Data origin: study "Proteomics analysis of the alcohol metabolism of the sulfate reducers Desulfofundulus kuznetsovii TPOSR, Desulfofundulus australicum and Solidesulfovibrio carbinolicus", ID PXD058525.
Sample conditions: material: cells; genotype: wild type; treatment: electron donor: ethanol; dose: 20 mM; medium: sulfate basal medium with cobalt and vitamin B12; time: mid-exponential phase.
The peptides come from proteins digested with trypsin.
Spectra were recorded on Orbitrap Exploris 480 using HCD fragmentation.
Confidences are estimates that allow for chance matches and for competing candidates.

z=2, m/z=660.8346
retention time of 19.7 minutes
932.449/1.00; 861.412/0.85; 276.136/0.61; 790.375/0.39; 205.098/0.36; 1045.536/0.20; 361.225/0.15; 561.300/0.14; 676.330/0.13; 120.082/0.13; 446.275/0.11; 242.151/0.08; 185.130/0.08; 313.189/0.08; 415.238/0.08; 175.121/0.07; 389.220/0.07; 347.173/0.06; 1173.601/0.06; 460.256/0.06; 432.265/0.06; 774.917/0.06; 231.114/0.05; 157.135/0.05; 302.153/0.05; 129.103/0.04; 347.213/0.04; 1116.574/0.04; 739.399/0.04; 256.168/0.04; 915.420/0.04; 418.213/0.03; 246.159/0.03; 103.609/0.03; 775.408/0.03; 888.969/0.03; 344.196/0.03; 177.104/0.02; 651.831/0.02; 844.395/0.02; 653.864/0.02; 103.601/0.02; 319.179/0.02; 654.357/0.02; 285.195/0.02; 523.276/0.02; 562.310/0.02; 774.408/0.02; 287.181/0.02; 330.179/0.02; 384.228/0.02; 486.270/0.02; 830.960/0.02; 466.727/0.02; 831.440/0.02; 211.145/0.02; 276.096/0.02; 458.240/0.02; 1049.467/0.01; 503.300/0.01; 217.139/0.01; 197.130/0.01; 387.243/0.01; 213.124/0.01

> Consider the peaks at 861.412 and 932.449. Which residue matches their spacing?
The interval measures 71.037 and matches alanine (A), residue mass 71.037.

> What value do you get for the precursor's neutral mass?
In daltons, 1319.655, from (m/z − 1.00728) × 2.

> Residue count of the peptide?
Peptide length = 13 residues.

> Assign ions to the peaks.
imm. F = 120.082; internal AL-CO = 157.135; y1 = 175.121; a2 = 177.104; internal AL = 185.130; b2 = 205.098; internal GAL = 242.151; y2 = 246.159; internal ALA = 256.168; b3 = 276.136; internal GALA = 313.189; y3-NH3 = 330.179; a4 = 361.225; b4 = 389.220; a5 = 432.265; y4 = 446.275; b5 = 460.256; y9++ = 466.727; y10++ = 523.276; y5 = 561.300; prec-H2O++ = 651.831; y6 = 676.330; y7 = 790.375; y8-NH3 = 844.395; y8 = 861.412; y9-NH3 = 915.420; y9 = 932.449; y10 = 1045.536; y11 = 1116.574; y12 = 1173.601

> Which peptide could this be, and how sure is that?
1) FGALAANDDVTAR	99%

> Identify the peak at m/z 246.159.
Identity of m/z 246.159: y2 - the last 2 residues (AR), charge 1+.

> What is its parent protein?
ABC transporter ATP-binding protein (C3Y92_18820, A0A4P6HUK7, Solidesulfovibrio carbinolicus), residues 12 to 24.